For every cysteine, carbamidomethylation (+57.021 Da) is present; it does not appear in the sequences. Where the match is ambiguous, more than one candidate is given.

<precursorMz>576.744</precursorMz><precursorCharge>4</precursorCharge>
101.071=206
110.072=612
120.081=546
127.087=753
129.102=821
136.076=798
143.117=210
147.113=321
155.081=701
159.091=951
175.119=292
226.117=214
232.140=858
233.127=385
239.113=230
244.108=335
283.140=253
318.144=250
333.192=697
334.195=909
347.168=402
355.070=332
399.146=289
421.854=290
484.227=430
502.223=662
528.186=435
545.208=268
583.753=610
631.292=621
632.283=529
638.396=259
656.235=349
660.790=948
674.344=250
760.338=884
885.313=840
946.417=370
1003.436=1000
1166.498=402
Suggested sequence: HTCEQGDGVGPYGWEFHDGR - 0.99
PTMs: only the fixed ones; Explained intensity: 74%; Bond coverage: 15 of 19; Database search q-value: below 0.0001; Precursor neutral mass: 2302.947 Da
Peak assignments:
imm(Q) 101.071
imm(H) 110.072
imm(F) 120.081
internal GP-CO 127.087
imm(Y) 136.076
internal GP 155.081
imm(W) 159.091
y1 175.119
y2 232.140
b2 239.113
internal GW 244.108
internal GPY 318.144
y3 347.168
b3 399.146
y10^3+ 421.854
y4 484.227
y8^2+ 502.223
b4 528.186
y9^2+ 583.753
y5 631.292
y10^2+ 632.283
y11^2+ 660.790
y6 760.338
b8 885.313
y7 946.417
y8 1003.436
y9 1166.498

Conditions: The analysed material came from Mus musculus. The proteins were cleaved with trypsin.